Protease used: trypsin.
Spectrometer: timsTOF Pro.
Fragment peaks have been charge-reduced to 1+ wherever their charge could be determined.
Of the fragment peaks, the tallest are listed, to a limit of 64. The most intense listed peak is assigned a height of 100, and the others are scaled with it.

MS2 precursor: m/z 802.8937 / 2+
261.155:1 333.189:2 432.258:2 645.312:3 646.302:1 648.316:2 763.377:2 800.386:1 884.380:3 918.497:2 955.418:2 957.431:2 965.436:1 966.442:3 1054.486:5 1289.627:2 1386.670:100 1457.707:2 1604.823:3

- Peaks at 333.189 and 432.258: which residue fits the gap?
  That is a gap of 99.069, so it matches valine (V) (residue mass 99.068).

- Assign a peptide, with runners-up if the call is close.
  - FAPPNISDMEAVWK [0.99]

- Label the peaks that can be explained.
  y2 333.19
y3 432.26
y6 763.38
y8 965.44
y11 1289.63
y11²⁺ 645.31
y12 1386.67
y13 1457.71

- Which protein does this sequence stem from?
  Vesicle-associated membrane protein-associated protein A (Vapa, Q9WV55), residues 101 to 114.

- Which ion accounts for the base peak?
  The ion observed at m/z 1386.670 is y12. It represents the last 12 residues (PPNISDMEAVWK), charge 1+.

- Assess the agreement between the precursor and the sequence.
  From the calculated m/z, 802.8925, an error of +1.5 ppm follows.

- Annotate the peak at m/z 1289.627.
  The peak at m/z 1289.627 belongs to y11, i.e. the last 11 residues (PNISDMEAVWK), charge 1+.